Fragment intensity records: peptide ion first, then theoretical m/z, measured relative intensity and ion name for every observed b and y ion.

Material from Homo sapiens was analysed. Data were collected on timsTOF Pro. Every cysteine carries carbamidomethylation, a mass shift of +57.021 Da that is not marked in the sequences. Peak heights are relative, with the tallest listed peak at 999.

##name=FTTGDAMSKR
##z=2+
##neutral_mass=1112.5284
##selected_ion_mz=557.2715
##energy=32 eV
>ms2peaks
966.467=675 <y(9)>
865.420=298 <y(8)>
764.372=999 <y(7)>
707.350=739 <y(6)>
592.324=298 <y(5)>
521.286=636 <y(4)>
390.246=272 <y(3)>
249.123=804 <b(2)>

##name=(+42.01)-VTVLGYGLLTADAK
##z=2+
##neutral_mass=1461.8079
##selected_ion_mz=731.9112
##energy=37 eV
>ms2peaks
951.515=289 <y(9)>
788.451=284 <y(8)>
732.393=126 <b(7)>
731.430=999 <y(7)>
512.308=384 <b(5)>
243.134=284 <b(2)>

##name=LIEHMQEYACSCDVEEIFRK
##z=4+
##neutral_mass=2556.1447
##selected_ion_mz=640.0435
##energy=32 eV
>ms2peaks
1442.640=83 <y(11)>
1282.610=83 <y(10)>
1222.538=208 <y(19)^2>
1195.578=225 <y(9)>
1044.482=83 <b(8)>
1035.547=575 <y(8)>
920.520=483 <y(7)>
903.395=200 <y(14)^2>
881.419=575 <b(7)>
838.874=932 <y(13)^2>
821.452=666 <y(6)>
819.323=441 <b(13)^2>
757.342=999 <y(12)^2>
752.376=516 <b(6)>
721.824=375 <y(11)^2>
692.409=316 <y(5)>
641.808=208 <y(10)^2>
638.278=325 <b(10)^2>
624.317=200 <b(5)>
598.292=316 <y(9)^2>
563.366=774 <y(4)>
522.745=183 <b(8)^2>
518.277=441 <y(8)^2>
493.277=483 <b(4)>
460.764=358 <y(7)^2>
450.282=941 <y(3)>
441.213=441 <b(7)^2>
356.218=325 <b(3)>
303.214=358 <y(2)>

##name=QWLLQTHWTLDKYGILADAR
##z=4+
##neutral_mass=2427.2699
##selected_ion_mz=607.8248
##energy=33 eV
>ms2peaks
1121.595=83 <y(10)>
944.489=481 <y(16)^2>
880.460=473 <y(15)^2>
878.473=541 <y(8)>
857.441=368 <b(13)^2>
829.936=173 <y(14)^2>
761.407=360 <y(13)^2>
715.410=999 <y(7)>
668.367=977 <y(12)^2>
658.388=398 <y(6)>
654.348=360 <b(10)^2>
547.283=75 <b(8)^2>
545.304=714 <y(5)>
541.313=473 <b(4)>
432.220=90 <y(4)>
428.229=165 <b(3)>
361.183=98 <y(3)>
246.156=338 <y(2)>

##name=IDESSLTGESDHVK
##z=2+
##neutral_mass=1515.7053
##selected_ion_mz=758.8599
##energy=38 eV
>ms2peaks
1288.602=210 <y(12)>
1271.539=412 <b(12)>
1159.559=324 <y(11)>
1072.527=421 <y(10)>
1019.453=324 <b(10)>
985.495=614 <y(9)>
932.421=254 <b(9)>
872.411=999 <y(8)>
771.363=929 <y(7)>
746.357=237 <b(7)>
714.342=324 <y(6)>
645.309=280 <b(6)>
585.299=96 <y(5)>
498.267=500 <y(4)>
445.193=430 <b(4)>
383.240=798 <y(3)>
358.161=657 <b(3)>
246.181=508 <y(2)>
229.118=648 <b(2)>

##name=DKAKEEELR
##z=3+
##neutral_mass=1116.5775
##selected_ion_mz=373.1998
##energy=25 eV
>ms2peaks
803.426=487 <y(6)>
701.346=824 <b(6)>
675.331=662 <y(5)>
546.288=799 <y(4)>
501.783=562 <y(8)^2>
472.240=162 <b(8)^2>
417.246=799 <y(3)>
402.217=874 <y(6)^2>
351.177=425 <b(6)^2>
315.166=637 <b(3)>
288.203=849 <y(2)>
286.656=999 <b(5)^2>

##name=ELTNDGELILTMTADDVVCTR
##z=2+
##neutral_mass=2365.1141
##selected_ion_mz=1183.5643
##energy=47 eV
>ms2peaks
1607.813=89 <y(14)>
1381.645=339 <y(12)>
1268.561=464 <y(11)>
1199.615=107 <b(11)>
1167.513=277 <y(10)>
1098.568=178 <b(10)>
1036.473=437 <y(9)>
985.484=526 <b(9)>
935.425=366 <y(8)>
872.400=205 <b(8)>
864.388=330 <y(7)>
759.316=401 <b(7)>
749.361=223 <y(6)>
634.334=241 <y(5)>
630.273=562 <b(6)>
573.251=312 <b(5)>
535.266=508 <y(4)>
458.225=196 <b(4)>
436.197=401 <y(3)>
276.167=999 <y(2)>

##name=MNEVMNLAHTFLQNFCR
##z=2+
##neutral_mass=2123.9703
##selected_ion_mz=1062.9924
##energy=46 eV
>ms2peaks
1293.616=550 <y(10)>
1040.465=530 <b(9)>
903.406=754 <b(8)>
837.404=714 <y(6)>
724.320=449 <y(5)>
596.261=285 <y(4)>
474.202=999 <b(4)>
375.133=510 <b(3)>